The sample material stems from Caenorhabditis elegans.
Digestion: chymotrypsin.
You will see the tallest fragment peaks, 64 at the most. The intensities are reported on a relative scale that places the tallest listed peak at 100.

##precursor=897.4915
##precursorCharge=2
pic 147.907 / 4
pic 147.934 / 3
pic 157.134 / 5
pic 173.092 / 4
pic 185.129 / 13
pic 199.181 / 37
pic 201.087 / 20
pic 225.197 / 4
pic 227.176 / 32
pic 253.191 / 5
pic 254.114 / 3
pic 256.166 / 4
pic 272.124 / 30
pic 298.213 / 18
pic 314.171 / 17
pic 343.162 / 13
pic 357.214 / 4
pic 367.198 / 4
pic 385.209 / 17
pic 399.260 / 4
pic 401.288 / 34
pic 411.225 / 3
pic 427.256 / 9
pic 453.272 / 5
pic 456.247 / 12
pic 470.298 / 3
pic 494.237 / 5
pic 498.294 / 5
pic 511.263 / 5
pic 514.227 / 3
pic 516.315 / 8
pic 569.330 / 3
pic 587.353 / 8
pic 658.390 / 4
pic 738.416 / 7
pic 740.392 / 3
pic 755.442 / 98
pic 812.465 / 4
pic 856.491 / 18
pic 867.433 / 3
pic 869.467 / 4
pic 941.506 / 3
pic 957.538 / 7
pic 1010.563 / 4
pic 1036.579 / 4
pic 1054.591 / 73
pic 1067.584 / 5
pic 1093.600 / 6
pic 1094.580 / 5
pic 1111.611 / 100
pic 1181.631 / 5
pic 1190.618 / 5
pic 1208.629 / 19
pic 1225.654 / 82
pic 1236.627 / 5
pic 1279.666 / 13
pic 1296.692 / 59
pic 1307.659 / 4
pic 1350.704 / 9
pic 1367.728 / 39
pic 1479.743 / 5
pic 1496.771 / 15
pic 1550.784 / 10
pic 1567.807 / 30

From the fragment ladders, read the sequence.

The 2+ precursor ion, m/z 897.4915, has neutral mass 1792.968 Da.

With water plus a proton (19.018) as the starting point, the y ladder from the C-terminus reads:
y(n) 401.288: +382.270 = a stretch of undetermined residues
y(n) 516.315: +115.027 = D
y(n) 587.353: +71.038 = A
y(n) 658.390: +71.037 = A
y(n) 755.442: +97.052 = P
y(n) 856.491: +101.049 = T
y(n) 957.538: +101.047 = T
y(n) 1054.591: +97.053 = P
y(n) 1111.611: +57.020 = G
y(n) 1225.654: +114.043 = N
y(n) 1296.692: +71.038 = A
y(n) 1367.728: +71.036 = A
y(n) 1496.771: +129.043 = E
y(n) 1567.807: +71.036 = A
Last y -> MH+ (whole peptide): 226.17 = a mass that would fit L/I + L/I

We read the b series from the N-terminus, starting from a proton (1.007):
b2 227.176: +226.169 = a mass that would fit L/I + L/I
b3 298.213: +71.037 = A
b4 427.256: +129.043 = E
b5 498.294: +71.038 = A
b6 569.330: +71.036 = A
b8 740.392: +171.062 = possibly G + N (order not shown)

So far the sequence reads [gap 226.169]AEAANGPTTPAAD[gap 382.270], with masses in place of the unread parts.

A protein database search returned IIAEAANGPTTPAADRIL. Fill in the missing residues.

II accounts for the 226.169 gap (calc. 226.168).
RIL accounts for the 382.270 gap (calc. 382.269).
Calculated mass 1792.968 Da; observed 1792.968 Da.

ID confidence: near certain, 99%
Marked peaks: 157.134 [internal IA-28]; 173.092 [internal AE-28]; 185.129 [internal IA]; 199.181 [a2]; 201.087 [internal AE]; 227.176 [b2]; 254.114 [internal AEA-18]; 272.124 [internal AEA]; 298.213 [b3]; 314.171 [internal IAE]; 343.162 [internal AEAA]; 385.209 [internal IAEA]; 399.260 [a4]; 401.288 [y3]; 427.256 [b4]; 470.298 [a5]; 498.294 [b5]; 511.263 [internal PAADR]; 516.315 [y4]; 569.330 [b6]; 587.353 [y5]; 658.390 [y6]; 738.416 [y7-17]; 740.392 [b8]; 755.442 [y7]; 856.491 [y8]; 957.538 [y9]; 1036.579 [y10-18]; 1054.591 [y10]; 1093.600 [y11-18]; 1094.580 [y11-17]; 1111.611 [y11]; 1208.629 [y12-17]; 1225.654 [y12]; 1279.666 [y13-17]; 1296.692 [y13]; 1350.704 [y14-17]; 1367.728 [y14]; 1479.743 [y15-17]; 1496.771 [y15]; 1550.784 [y16-17]; 1567.807 [y16]